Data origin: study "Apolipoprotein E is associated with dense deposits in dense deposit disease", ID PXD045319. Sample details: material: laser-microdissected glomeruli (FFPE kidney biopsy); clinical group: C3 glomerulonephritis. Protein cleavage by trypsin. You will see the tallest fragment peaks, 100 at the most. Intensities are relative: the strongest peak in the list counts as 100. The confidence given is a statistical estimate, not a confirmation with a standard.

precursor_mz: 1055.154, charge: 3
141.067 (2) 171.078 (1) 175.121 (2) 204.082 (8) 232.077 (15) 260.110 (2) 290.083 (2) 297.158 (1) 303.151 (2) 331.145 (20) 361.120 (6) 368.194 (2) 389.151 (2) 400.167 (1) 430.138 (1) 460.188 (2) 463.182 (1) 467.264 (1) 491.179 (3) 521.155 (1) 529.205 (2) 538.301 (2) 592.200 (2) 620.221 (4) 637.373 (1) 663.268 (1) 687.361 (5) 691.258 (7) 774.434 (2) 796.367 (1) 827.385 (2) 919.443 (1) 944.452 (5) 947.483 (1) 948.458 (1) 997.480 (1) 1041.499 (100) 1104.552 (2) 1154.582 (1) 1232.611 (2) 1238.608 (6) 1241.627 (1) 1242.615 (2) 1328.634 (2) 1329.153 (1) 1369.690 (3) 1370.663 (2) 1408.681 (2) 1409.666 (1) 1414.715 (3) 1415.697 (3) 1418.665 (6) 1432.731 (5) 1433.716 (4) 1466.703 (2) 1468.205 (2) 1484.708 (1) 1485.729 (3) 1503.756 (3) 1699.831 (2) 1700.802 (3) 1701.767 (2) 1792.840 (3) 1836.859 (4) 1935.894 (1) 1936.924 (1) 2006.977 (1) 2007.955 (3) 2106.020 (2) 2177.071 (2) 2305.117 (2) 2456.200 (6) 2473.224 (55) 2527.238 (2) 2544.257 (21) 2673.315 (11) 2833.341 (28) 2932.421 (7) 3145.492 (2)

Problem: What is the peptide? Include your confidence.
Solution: C(cam)AVC(cam)EAPAQAVAVHSQDQSIPPC(cam)PQTWR - 99%

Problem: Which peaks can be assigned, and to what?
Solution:
175.121,y(1)
687.361,y(5)
944.452,y(7)
1041.499,y(8)
1154.582,y(9)
1241.627,y(10)
1369.690,y(11)
1484.708,y(12)
1836.859,y(15)
2006.977,y(17)
2106.020,y(18)
2177.071,y(19)
2305.117,y(20)
2473.224,y(22)
2544.257,y(23)
2673.315,y(24)
2833.341,y(25)
2932.421,y(26)
1466.703,y(26)²⁺
232.077,b(2)
331.145,b(3)
491.179,b(4)
620.221,b(5)
691.258,b(6)
2456.200,y(22)-NH3
2527.238,y(23)-NH3
1328.634,y(24)-NH3²⁺
1408.681,y(25)-NH3²⁺
204.082,a(2)
303.151,a(3)
463.182,a(4)
663.268,a(6)
260.110,VC(cam) internal
290.083,C(cam)E internal
297.158,PAQ internal
361.120,C(cam)EA internal
368.194,APAQ internal
389.151,VC(cam)E internal
460.188,AVC(cam)E internal
467.264,PAQAV internal
538.301,PAQAVA internal

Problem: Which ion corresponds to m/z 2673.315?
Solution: You are looking at y(24) at m/z 2673.315, which corresponds to the last 24 residues (EAPAQAVAVHSQDQSIPPCPQTWR), charge 1+.

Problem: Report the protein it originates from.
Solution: Collagen alpha-4(IV) chain (COL4A4, P53420), residues 1566 to 1593.